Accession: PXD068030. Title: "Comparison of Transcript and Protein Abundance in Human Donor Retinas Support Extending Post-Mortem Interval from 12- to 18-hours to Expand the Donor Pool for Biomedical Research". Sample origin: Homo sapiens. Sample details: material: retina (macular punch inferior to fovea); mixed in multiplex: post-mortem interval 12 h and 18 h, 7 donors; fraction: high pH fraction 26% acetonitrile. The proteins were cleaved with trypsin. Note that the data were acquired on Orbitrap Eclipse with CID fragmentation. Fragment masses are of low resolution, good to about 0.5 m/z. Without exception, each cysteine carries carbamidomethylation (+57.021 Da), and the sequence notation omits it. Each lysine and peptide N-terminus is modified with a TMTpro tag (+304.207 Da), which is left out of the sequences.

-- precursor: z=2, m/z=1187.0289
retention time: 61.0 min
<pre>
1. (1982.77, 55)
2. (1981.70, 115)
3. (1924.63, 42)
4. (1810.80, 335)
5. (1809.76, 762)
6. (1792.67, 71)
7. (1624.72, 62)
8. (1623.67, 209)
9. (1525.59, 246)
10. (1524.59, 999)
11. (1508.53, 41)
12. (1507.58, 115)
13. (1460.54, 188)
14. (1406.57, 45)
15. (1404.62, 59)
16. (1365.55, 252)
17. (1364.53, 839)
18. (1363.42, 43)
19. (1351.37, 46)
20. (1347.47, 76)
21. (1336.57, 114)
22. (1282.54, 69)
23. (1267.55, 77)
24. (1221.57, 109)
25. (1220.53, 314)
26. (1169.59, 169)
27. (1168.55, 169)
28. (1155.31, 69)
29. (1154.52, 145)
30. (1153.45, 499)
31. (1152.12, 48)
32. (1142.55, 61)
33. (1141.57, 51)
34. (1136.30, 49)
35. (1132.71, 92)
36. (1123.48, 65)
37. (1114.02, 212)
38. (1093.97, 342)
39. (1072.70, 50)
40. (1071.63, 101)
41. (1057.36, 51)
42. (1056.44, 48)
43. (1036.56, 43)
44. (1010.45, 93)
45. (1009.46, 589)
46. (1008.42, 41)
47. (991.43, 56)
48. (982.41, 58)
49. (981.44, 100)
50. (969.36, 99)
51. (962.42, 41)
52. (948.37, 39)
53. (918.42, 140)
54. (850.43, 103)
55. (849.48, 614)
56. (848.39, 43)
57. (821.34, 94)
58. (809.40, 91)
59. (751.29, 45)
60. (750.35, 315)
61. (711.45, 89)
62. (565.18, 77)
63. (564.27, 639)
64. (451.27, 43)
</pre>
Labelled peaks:
809.40 → y7
969.36 → y8
1056.44 → y9
1153.45 → y10
1267.55 → y11
1364.53 → y12
1524.59 → y13
1623.67 → y14
1809.76 → y15
1924.63 → y16
1981.70 → y17
564.27 → b3
750.35 → b4
849.48 → b5
1009.46 → b6
1220.53 → b8
1404.62 → b10
1347.47 → y12-NH3
1507.58 → y13-NH3
1792.67 → y15-NH3
821.34 → a5
981.44 → a6
565.18 → b3 M+1
751.29 → b4 M+1
850.43 → b5 M+1
1010.45 → b6 M+1
1154.52 → y10 M+1
1221.57 → b8 M+1
1365.55 → y12 M+1
1508.53 → y13-NH3 M+1
1525.59 → y13 M+1
1624.72 → y14 M+1
1810.80 → y15 M+1
1982.77 → y17 M+1
Best candidate: SGDWVCPNPSCGNMNFAR (prob. 99%)
Monoisotopic mass: 2372.0421 Da | Mass error: +0.5 ppm | Matched intensity: 76% | Backbone bonds with an ion: 11 of 17 | Source protein: TATA-binding protein-associated factor 2N (TAF15, Q92804) | Location: 355-372 | Stretches of unproven order: G12-R18